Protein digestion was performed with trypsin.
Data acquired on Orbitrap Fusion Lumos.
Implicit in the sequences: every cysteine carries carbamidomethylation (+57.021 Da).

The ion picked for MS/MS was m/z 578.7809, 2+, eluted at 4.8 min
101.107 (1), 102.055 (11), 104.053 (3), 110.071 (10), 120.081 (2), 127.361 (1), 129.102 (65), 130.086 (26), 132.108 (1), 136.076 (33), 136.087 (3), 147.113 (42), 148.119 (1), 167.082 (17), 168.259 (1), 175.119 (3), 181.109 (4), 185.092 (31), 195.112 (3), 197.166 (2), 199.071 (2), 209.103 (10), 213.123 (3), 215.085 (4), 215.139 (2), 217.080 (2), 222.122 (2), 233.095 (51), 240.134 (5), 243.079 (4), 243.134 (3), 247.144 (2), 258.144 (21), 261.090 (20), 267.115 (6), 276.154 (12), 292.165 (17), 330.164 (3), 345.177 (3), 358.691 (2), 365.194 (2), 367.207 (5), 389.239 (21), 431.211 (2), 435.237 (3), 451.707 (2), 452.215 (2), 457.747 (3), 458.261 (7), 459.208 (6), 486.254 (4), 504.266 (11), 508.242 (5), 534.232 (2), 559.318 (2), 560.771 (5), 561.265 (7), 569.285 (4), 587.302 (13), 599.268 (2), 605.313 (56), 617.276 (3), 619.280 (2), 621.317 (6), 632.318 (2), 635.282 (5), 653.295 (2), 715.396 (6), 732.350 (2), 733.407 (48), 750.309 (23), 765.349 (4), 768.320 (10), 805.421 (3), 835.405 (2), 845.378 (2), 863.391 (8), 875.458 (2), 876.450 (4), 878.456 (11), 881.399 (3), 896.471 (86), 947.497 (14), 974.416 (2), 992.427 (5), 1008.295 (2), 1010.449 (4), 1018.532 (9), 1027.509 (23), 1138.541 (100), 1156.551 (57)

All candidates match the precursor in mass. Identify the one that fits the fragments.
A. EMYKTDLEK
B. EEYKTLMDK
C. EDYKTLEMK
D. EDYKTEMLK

A
Matching the b and y ions to the spectrum gives 14 for A, 3 for B, 4 for C and 4 for D.

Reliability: 99%
Interpreted peaks: [(101.107, "Imm-K"), (102.055, "a1"), (104.053, "Imm-M"), (129.102, "y1-H2O"), (130.086, "y1-NH3"), (136.076, "Imm-Y"), (147.113, "y1"), (199.071, "internal TD-H2O"), (215.139, "internal LE-CO"), (217.080, "internal TD"), (233.095, "a2"), (243.079, "b2-H2O"), (243.134, "internal LE"), (258.144, "y2-H2O"), (261.090, "b2"), (276.154, "y2"), (292.165, "internal YK"), (330.164, "internal TDL"), (345.177, "internal KTD"), (358.691, "y6-NH3 2+"), (367.207, "y6 2+"), (389.239, "y3"), (458.261, "internal KTDL"), (459.208, "internal TDLE"), (486.254, "y4-H2O"), (504.266, "y4"), (508.242, "internal YKTD"), (534.232, "b4-H2O"), (587.302, "y5-H2O"), (605.313, "y5"), (635.282, "b5-H2O"), (653.295, "b5"), (715.396, "y6-H2O"), (733.407, "y6"), (750.309, "b6-H2O"), (768.320, "b6"), (863.391, "b7-H2O"), (878.456, "y7-H2O"), (881.399, "b7"), (896.471, "y7"), (1010.449, "b8"), (1027.509, "y8"), (1156.551, "precursor")]